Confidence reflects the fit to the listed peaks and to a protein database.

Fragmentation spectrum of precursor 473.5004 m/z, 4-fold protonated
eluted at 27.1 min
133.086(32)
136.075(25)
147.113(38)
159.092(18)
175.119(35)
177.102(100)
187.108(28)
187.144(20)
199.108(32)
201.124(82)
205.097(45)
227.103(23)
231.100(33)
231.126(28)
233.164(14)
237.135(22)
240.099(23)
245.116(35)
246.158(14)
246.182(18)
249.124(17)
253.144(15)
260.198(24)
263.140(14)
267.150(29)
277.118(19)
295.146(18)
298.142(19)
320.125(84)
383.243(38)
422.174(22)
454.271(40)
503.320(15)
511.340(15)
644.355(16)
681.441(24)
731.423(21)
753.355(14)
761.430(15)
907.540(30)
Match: GFDLFFEQPEAVKHVK, probability 0.99
PTMs: none
Formula: C90H131N21O24
Explained intensity: 39%
Bonds covered: 8 of 15
Source protein: Lipoprotein (NITMOv2_1474, A0A0K2GAC5)
Taxon: Nitrospira moscoviensis
Observed mass: 1889.972 Da
Order not fixed by the main ion series: G1-F2, L4-Q8, P9-E10, A11-V12
Fragment annotation: 147.11 y1, 177.10 a2, 205.10 b2, 246.18 y2, 298.14 PEA internal, 320.13 b3, 383.24 y3, 454.27 y8^2, 511.34 y4, 681.44 y6, 907.54 y8

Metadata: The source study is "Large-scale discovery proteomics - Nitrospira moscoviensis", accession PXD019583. Taxon: Nitrospira moscoviensis. Sample conditions: strain: M-1; genome: NZ_CP011801.1; material: cells; medium: NOB mineral salts medium with nitrite; setting: membrane bioreactor, steady state; extract: membrane protein fraction (DDM solubilised). Digest: trypsin. The instrument was Q Exactive.